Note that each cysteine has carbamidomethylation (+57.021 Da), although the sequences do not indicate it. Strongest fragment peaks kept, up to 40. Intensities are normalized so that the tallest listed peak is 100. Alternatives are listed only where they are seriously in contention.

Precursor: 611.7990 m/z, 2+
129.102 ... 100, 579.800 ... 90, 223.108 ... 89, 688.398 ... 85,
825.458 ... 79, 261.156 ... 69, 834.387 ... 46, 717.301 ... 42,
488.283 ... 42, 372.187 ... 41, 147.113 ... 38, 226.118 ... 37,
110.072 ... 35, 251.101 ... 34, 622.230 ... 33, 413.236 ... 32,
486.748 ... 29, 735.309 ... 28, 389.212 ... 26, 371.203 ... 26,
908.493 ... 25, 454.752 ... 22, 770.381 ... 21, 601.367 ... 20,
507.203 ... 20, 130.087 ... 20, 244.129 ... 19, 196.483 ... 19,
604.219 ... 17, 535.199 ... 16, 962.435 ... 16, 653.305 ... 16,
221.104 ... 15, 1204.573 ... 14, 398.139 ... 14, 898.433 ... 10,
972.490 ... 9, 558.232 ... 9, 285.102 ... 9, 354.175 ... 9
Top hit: SYM[Oxidation]HSIVQNK
Estimated confidence: near certain
Other possibilities: none
Mods: oxidation on M3
Chemical formula: C52H83N15O17S
Monoisotopic mass: 1221.5812 Da
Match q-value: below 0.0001
Taxon: Sordaria macrospora
Neutral mass: 1221.583 Da
Explained peaks:
129.102 ... 100 y1-H2O, 579.800 ... 90 precursor-CH4SO²⁺, 223.108 ... 89 a2, 688.398 ... 85 y6,
825.458 ... 79 y7, 261.156 ... 69 y2, 834.387 ... 46 b7, 717.301 ... 42 b6-H2O,
488.283 ... 42 y4, 372.187 ... 41 y3-NH3, 147.113 ... 38 y1, 226.118 ... 37 unassigned,
110.072 ... 35 imm. H, 251.101 ... 34 b2, 622.230 ... 33 b5, 413.236 ... 32 y7²⁺,
486.748 ... 29 y8²⁺, 735.309 ... 28 b6, 389.212 ... 26 y3, 371.203 ... 26 y3-H2O,
908.493 ... 25 y8-CH4SO, 454.752 ... 22 y8-CH4SO²⁺, 770.381 ... 21 b7-CH4SO, 601.367 ... 20 y5,
507.203 ... 20 a4, 130.087 ... 20 y1-NH3, 244.129 ... 19 y2-NH3, 196.483 ... 19 unassigned,
604.219 ... 17 b5-H2O, 535.199 ... 16 b4, 962.435 ... 16 b8, 653.305 ... 16 unassigned,
221.104 ... 15 unassigned, 1204.573 ... 14 unassigned, 398.139 ... 14 b3, 898.433 ... 10 unassigned,
972.490 ... 9 y8, 558.232 ... 9 b5-CH4SO, 285.102 ... 9 internal-M[Oxidation]H, 354.175 ... 9 unassigned

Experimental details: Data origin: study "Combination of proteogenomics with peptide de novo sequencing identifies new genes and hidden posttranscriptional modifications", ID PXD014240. Sample origin: Sordaria macrospora. The sample: strain: R19027 (wild type); genotype: wild type; genome: PRJNA391581; material: mycelium; time: 7 days; medium: BMM liquid medium; method: trypsin digestion, pH 8. Protein cleavage by trypsin.